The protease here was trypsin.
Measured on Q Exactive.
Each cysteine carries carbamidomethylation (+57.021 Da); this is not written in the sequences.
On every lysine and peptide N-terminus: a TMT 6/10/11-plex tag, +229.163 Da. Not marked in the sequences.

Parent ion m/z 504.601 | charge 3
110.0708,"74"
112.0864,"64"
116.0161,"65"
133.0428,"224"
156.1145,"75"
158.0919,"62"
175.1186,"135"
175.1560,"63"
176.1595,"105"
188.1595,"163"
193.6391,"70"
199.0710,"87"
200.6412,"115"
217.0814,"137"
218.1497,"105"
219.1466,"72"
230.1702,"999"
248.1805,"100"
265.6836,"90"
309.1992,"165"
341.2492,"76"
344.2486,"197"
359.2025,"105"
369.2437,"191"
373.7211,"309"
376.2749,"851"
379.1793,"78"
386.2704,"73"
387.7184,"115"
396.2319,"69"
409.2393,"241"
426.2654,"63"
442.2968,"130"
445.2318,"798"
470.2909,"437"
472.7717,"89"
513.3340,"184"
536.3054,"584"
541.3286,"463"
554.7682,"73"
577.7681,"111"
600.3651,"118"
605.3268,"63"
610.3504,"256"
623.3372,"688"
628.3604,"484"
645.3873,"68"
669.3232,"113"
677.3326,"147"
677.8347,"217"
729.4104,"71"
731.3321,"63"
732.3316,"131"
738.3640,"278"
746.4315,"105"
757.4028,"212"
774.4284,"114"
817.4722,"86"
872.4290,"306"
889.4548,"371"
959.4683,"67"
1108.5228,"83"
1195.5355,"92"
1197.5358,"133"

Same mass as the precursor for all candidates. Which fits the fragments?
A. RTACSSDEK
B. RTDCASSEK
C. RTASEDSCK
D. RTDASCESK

(C)
Count of matched b and y ions: 3 for A, 3 for B, 11 for C and 3 for D.

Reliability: 99%
Fragment annotation: 112.0864 is imm. R-NH3 | 133.0428 is imm. C(cam) | 193.6391 is b1++ | 199.0710 is internal SE-H2O | 217.0814 is internal SE | 230.1702 is intact tag | 376.2749 is y1+ | 386.2704 is b1+ | 387.7184 is b5++ | 445.2318 is b6++ | 470.2909 is b2-NH3+ | 536.3054 is y2+ | 541.3286 is b3-NH3+ | 605.3268 is y3-H2O+ | 623.3372 is y3+ | 628.3604 is b4-NH3+ | 645.3873 is b4+ | 738.3640 is y4+ | 746.4315 is a5+ | 757.4028 is b5-NH3+ | 774.4284 is b5+ | 872.4290 is b6-NH3+ | 889.4548 is b6+ | 959.4683 is b7-NH3+